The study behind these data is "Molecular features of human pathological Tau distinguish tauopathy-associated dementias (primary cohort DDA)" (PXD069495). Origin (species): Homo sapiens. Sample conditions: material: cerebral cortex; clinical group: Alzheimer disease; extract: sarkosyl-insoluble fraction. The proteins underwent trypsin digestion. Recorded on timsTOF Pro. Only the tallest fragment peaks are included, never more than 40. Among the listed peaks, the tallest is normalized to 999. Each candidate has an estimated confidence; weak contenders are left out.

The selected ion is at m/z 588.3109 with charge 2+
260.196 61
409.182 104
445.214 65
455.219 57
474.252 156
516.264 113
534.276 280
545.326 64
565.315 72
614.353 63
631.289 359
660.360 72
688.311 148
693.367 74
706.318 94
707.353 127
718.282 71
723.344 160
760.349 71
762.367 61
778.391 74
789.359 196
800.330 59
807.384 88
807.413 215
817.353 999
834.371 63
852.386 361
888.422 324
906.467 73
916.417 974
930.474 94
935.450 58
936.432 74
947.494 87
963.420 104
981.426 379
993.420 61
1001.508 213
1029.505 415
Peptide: VEMRDGEVIK (very strong)
Mods: none
Elemental formula: C49H86N14O17S
Theoretical neutral mass: 1174.6016 Da
Error: +4.8 ppm
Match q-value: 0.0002
Protein match: Glial fibrillary acidic protein (GFAP, P14136)
Location: 413-422
Species: Homo sapiens
Observed mass: 1174.607 Da
Specificity: one end was not made by the enzyme
Order not fixed by the main ion series: V1-E2, M3-R4
Peak labels: 260.196 = y2, 409.182 = b7^2, 474.252 = y8^2, 516.264 = b4, 545.326 = y5, 631.289 = b5, 660.360 = y6, 688.311 = b6, 789.359 = a7, 800.330 = b7-NH3, 817.353 = b7, 888.422 = a8, 916.417 = b8, 930.474 = y8-NH3, 947.494 = y8, 1001.508 = a9, 1029.505 = b9